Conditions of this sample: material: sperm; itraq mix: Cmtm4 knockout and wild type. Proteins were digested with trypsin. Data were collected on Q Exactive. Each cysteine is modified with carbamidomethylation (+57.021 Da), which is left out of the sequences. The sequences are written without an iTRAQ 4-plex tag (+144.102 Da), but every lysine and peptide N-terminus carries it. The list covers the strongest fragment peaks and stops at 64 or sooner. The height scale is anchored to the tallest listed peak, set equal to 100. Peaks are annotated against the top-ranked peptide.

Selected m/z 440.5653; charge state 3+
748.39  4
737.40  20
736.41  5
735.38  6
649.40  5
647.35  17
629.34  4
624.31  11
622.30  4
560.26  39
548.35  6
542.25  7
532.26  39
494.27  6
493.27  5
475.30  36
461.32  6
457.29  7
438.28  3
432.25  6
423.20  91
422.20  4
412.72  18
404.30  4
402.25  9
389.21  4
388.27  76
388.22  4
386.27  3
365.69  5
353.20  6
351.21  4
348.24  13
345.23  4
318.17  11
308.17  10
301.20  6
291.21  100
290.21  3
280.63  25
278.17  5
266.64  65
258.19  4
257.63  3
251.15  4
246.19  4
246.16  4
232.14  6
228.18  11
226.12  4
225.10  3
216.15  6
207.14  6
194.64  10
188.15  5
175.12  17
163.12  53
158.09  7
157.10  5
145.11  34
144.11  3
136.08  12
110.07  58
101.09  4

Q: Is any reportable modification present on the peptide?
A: No, nothing to report.

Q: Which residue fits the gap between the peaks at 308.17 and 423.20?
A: gap=115.03; residue=aspartate (D); residue mass=115.03

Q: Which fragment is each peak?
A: {"110.07": "Imm-H", "136.08": "Imm-Y", "145.11": "tag ion", "194.64": "y2 2+", "251.15": "int(HL)", "280.63": "b3 2+", "291.21": "y1", "308.17": "b1", "365.69": "b5 2+", "388.27": "y2", "423.20": "b2", "457.29": "y3-H2O", "475.30": "y3", "532.26": "a3", "542.25": "b3-H2O", "560.26": "b3", "629.34": "y5-H2O", "647.35": "y5"}

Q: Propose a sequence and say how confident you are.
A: YDHLGDSPK
Reliability: 99%

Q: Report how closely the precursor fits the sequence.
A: theoretical_mz=440.5660; error=-1.5 ppm.

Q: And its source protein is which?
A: NADH-ubiquinone oxidoreductase 75 kDa subunit, mitochondrial (Ndufs1, Q91VD9), residues 442 to 450.

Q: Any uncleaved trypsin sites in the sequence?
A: Missed sites: 0.